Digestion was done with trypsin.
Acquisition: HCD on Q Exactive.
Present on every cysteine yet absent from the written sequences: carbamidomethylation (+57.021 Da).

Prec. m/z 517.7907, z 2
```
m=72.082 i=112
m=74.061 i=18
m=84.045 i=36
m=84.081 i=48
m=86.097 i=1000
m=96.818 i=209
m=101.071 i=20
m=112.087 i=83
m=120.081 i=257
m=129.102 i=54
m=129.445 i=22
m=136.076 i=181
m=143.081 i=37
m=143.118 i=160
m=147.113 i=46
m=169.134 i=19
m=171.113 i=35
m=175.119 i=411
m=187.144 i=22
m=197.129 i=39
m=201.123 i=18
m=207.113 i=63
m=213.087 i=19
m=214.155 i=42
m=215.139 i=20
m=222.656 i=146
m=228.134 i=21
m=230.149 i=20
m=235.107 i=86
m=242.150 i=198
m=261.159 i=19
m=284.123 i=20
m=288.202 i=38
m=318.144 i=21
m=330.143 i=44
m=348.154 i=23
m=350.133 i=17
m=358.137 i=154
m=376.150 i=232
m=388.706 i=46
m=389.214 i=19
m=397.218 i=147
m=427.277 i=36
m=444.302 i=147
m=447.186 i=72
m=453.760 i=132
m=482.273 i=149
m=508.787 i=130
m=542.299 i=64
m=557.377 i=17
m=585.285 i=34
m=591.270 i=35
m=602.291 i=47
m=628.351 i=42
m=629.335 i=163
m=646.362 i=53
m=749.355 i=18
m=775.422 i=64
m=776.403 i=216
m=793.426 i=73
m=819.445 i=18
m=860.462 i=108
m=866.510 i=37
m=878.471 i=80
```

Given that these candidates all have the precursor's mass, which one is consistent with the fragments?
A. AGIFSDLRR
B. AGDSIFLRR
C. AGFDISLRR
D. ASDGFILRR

A; AGIFSDLRR.

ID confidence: 99%
Peak labels: 86.097 Imm-L/I | 101.071 a2 | 112.087 Imm-R-NH3 | 120.081 Imm-F | 143.118 GI-CO internal | 171.113 GI internal | 175.119 y1 | 207.113 FS-CO internal | 214.155 a3 | 235.107 FS internal | 242.150 b3 | 261.159 IF internal | 350.133 FSD internal | 388.706 y6-NH3^2+ | 389.214 b4 | 397.218 y6^2+ | 427.277 y3-NH3 | 444.302 y3 | 453.760 y7^2+ | 482.273 y8^2+ | 508.787 precursor-H2O^2+ | 542.299 y4-NH3 | 591.270 b6 | 628.351 y5-H2O | 629.335 y5-NH3 | 646.362 y5 | 775.422 y6-H2O | 776.403 y6-NH3 | 793.426 y6 | 860.462 b8